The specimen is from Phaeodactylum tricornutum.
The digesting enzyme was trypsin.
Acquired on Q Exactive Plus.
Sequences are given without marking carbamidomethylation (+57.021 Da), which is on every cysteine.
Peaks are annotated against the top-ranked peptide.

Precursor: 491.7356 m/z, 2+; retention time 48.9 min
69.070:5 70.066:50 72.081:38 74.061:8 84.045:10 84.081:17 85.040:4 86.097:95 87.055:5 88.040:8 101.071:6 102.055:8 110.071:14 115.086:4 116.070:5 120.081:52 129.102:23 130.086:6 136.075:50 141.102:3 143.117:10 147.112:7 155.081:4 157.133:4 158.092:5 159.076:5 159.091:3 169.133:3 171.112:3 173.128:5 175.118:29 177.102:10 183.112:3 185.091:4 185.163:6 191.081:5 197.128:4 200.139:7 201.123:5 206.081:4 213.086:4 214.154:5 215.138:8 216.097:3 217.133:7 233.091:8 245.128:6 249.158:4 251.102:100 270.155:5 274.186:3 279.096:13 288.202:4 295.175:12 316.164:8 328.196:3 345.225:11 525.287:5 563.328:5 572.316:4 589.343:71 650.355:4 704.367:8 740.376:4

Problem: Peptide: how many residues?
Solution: Number of residues: 8.

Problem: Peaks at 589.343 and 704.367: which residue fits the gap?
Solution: A gap of 115.024 fits aspartate (D), residue mass 115.027.

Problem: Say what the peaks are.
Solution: 175.118 y_1+ +R, 274.186 y_2+ +V, 345.225 y_3+ +A, 589.343 y_5+ +PF, 295.175 y_5++, 704.367 y_6+ +D, 279.096 b_2+ +DY, 158.092 y_1-NH3+, 328.196 y_3-NH3+, 572.316 y_5-NH3+, 88.040 a_1+, 251.102 a_2+, 143.117 internal-AV-CO, 171.112 internal-AV, 185.091 internal-DP-CO, 213.086 internal-DP, 217.133 internal-PF-CO, 245.128 internal-PF, 316.164 internal-PFA, 70.066 Imm-P, 72.081 Imm-V, 120.081 Imm-F, 136.075 Imm-Y

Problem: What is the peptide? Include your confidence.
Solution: DYDPFAVR, very strong

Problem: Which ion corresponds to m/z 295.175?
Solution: m/z 295.175 corresponds to y_5++, i.e. the last 5 residues (PFAVR), charge 2+.

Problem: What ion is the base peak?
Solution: m/z 251.102 = a_2+; the first 2 residues (DY), charge 1+, minus CO.